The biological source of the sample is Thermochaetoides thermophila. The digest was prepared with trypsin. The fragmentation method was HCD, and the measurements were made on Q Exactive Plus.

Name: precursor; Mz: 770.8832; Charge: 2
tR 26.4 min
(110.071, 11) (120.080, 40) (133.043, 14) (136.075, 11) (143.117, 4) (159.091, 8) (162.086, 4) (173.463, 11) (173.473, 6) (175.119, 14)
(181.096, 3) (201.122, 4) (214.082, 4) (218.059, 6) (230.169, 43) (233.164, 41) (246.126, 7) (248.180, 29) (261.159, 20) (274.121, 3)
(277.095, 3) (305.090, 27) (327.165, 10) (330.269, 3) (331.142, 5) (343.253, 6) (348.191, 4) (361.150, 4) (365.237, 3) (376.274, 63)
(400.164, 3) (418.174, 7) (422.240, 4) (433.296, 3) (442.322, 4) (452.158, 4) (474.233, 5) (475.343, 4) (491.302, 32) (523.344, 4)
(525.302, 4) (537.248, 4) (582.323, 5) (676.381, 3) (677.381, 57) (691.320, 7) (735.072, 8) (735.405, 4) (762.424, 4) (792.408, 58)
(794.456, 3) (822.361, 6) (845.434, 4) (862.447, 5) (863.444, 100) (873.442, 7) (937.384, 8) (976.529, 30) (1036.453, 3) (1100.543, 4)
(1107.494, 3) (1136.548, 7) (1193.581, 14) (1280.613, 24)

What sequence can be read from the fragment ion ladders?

The precursor at m/z 770.8832, charge 2+, has a neutral mass of 1539.752 Da.

The y series goes from the C-terminus, and its starting value is water plus a proton (19.018):
y1 376.274: +357.256 = K(+229.16)
y2 491.302: +115.028 = D
y3 677.381: +186.079 = W
y4 792.408: +115.027 = D
y5 863.444: +71.036 = A
y6 976.529: +113.085 = L/I
y7 1136.548: +160.019 = C(+57.02)
y8 1193.581: +57.033 = G
y9 1280.613: +87.032 = S
Remaining mass between the last y ion and MH+: 260.15 = tentatively F + L/I, order unknown

b series read N-terminus first; origin at a proton (1.007):
b2 261.159: +260.152 = tentatively F + L/I, order unknown
b3 348.191: +87.032 = S

Sequence with mass gaps: {260.152}SGC[+57.0215]LADWDK[+229.1629]. Leu and Ile weigh the same, so both are written L.

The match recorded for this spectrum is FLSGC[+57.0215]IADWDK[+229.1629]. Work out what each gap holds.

260.152: FL, 260.152 by calculation
Total: 1539.759 Da calculated, 1539.752 Da from the precursor.

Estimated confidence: 99%
Labelled peaks:
m/z 863.444: y(5)
m/z 376.274: y(1)
m/z 792.408: y(4)
m/z 677.381: y(3)
m/z 230.169: tag ion
m/z 233.164: a(2)
m/z 120.080: imm. F
m/z 491.302: y(2)
m/z 976.529: y(6)
m/z 305.090: internal SGC[+57.0215]
m/z 1280.613: y(9)
m/z 261.159: b(2)
m/z 1193.581: y(8)
m/z 133.043: imm. C(cam)
m/z 159.091: imm. W
m/z 246.126: internal C[+57.0215]I-CO
m/z 1136.548: y(7)
m/z 418.174: internal LSGC[+57.0215]
m/z 218.059: internal GC[+57.0215]
m/z 331.142: internal GC[+57.0215]I
m/z 201.122: internal LS
m/z 845.434: y(5)-H2O
m/z 348.191: b(3)
m/z 274.121: internal C[+57.0215]I